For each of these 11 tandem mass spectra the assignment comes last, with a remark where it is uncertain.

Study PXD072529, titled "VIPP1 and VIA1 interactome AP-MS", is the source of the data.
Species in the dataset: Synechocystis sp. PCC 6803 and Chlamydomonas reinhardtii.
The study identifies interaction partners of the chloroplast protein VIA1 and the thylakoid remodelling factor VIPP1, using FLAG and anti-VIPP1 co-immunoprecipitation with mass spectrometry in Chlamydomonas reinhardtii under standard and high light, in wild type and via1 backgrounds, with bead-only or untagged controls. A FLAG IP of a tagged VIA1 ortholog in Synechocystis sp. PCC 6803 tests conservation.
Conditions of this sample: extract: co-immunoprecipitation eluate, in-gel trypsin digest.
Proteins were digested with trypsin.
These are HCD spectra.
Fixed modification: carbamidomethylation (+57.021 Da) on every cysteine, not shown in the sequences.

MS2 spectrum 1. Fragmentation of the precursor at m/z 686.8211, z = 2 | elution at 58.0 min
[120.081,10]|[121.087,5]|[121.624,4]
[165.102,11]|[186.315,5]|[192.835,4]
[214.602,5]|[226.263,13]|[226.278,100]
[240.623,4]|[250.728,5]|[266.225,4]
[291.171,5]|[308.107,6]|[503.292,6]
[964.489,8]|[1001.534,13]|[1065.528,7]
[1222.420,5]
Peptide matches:
1. FCTGGM[Oxidation]SLGAISR (0.75)
2. FCTGGM[Oxidation]SLGALSR (0.15)
I/L variants: identical fragment masses.
Measured neutral mass: 1371.628 Da
Fragment matches (first sequence):
imm F 120.081
b2 308.107
y5 503.292
y10 964.489
y11-CH4SO 1001.534
y11 1065.528

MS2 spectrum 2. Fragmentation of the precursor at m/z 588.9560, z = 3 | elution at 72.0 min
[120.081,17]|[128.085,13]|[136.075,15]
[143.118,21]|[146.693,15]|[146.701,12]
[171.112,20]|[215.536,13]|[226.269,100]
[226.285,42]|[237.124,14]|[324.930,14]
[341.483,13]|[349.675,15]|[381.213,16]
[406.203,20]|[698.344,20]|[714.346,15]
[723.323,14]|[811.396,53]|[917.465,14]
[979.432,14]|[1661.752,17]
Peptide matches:
1. VAEGGAAAAAANPGEFSFK (0.90)
Measured neutral mass: 1763.846 Da
Fragment matches:
imm F 120.081
a2 143.118
b2 171.112
y3 381.213
y7^2 406.203
b9 698.344
y6 714.346
y7 811.396

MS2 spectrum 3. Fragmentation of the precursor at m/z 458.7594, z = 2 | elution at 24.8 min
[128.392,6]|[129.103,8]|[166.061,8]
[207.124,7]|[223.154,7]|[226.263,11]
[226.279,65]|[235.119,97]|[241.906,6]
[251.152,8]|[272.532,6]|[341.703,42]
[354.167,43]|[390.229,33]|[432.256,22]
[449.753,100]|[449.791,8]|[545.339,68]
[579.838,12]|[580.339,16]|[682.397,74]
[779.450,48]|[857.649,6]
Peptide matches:
1. HPHLSIGR (0.99)
Measured neutral mass: 915.504 Da
Fragment matches:
a2 207.124
int HL-CO 223.154
b2 235.119
int HL 251.152
y6^2 341.703
b3-H2O 354.167
y7^2 390.229
y4 432.256
prec-H2O^2 449.753
y5 545.339
y6 682.397
y7 779.450

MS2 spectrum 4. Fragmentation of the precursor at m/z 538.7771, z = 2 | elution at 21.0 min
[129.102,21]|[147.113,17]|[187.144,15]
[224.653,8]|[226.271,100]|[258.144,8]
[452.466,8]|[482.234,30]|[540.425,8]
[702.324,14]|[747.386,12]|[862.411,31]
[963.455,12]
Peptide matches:
1. LTDKDEVEK (0.99)
Measured neutral mass: 1075.540 Da
Fragment matches:
y1-H2O 129.102
y1 147.113
a2 187.144
y2-H2O 258.144
y8^2 482.234
b6 702.324
y6 747.386
y7 862.411
y8 963.455

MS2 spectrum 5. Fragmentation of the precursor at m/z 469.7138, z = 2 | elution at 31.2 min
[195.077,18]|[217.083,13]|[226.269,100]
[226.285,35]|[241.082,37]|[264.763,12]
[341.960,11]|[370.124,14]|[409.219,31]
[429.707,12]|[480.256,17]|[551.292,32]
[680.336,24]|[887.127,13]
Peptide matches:
1. EEEAAFSR (0.99)
Measured neutral mass: 937.413 Da
Fragment matches:
b2-H2O 241.082
b3-H2O 370.124
y3 409.219
y4 480.256
y5 551.292
y6 680.336

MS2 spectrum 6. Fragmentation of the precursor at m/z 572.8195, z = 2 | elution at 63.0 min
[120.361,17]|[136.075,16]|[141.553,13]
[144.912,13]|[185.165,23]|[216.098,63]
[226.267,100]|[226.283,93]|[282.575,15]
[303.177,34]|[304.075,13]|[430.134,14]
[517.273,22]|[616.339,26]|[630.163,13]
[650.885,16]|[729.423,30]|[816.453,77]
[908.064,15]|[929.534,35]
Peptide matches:
1. TNISLVVDGAR (0.99)
Measured neutral mass: 1143.624 Da
Fragment matches:
b2 216.098
y3 303.177
y5 517.273
y6 616.339
y7 729.423
y8 816.453
y9 929.534

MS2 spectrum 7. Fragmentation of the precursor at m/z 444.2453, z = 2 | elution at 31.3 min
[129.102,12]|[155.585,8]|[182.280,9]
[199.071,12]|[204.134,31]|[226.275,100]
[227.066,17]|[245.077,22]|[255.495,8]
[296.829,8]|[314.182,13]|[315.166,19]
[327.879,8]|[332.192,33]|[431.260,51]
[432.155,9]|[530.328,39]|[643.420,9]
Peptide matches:
1. EDIVVQGK (0.99)
Measured neutral mass: 886.476 Da
Fragment matches:
y1-H2O 129.102
y2 204.134
b2-H2O 227.066
b2 245.077
y3-H2O 314.182
y3-NH3 315.166
y3 332.192
y4 431.260
y5 530.328
y6 643.420

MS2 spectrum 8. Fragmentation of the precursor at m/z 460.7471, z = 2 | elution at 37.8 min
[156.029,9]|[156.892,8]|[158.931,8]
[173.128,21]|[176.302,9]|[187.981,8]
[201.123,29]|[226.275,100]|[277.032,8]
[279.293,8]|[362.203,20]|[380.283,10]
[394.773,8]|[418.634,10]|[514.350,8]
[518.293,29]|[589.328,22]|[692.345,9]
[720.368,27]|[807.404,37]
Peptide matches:
1. ISMAGVNTK (0.99)
Measured neutral mass: 919.480 Da
Fragment matches:
a2 173.128
b2 201.123
y3 362.203
y5 518.293
y6 589.328
y7 720.368
y8 807.404

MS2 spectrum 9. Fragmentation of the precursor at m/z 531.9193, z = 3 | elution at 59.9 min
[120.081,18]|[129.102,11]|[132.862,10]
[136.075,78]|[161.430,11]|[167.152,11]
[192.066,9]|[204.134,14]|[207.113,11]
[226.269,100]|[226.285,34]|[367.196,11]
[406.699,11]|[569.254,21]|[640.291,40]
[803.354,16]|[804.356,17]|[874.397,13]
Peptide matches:
1. VKDEFTAYADSYGK (0.90)
Measured neutral mass: 1592.736 Da
Fragment matches:
imm F 120.081
y1-H2O 129.102
imm Y 136.075
y2 204.134
y3 367.196
y5 569.254
y6 640.291
y7 803.354
y8 874.397

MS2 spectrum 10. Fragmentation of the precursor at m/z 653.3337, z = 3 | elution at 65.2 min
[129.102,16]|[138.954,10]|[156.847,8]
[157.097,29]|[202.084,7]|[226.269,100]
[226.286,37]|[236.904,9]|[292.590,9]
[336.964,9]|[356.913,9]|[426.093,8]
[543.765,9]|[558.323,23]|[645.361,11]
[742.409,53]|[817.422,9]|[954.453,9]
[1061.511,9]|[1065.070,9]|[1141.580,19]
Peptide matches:
1. VGADLM[Oxidation]LTGLNDPSPDAKK (0.90)
Measured neutral mass: 1956.979 Da
Fragment matches:
a2 129.102
b2 157.097
y5 558.323
y6 645.361
y7 742.409
b8 817.422
y9-NH3 954.453
y11 1141.580

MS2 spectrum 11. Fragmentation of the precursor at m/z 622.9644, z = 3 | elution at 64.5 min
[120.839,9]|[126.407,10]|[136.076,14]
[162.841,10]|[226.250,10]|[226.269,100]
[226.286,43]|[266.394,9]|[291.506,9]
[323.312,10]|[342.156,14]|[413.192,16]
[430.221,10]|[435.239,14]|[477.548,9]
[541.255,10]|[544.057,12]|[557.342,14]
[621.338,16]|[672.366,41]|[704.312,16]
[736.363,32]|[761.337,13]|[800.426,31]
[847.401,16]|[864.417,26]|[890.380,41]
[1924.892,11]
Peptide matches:
1. GHFAQYGEIQDSVIM[Oxidation]R (0.99)
Measured neutral mass: 1865.871 Da
Fragment matches:
imm Y 136.076
b3 342.156
b4 413.192
y3 435.239
b5 541.255
y5-CH4SO 557.342
y5 621.338
y6-CH4SO 672.366
b6 704.312
y6 736.363
b7 761.337
y7-CH4SO 800.426
y7-NH3 847.401
y7 864.417
b8 890.380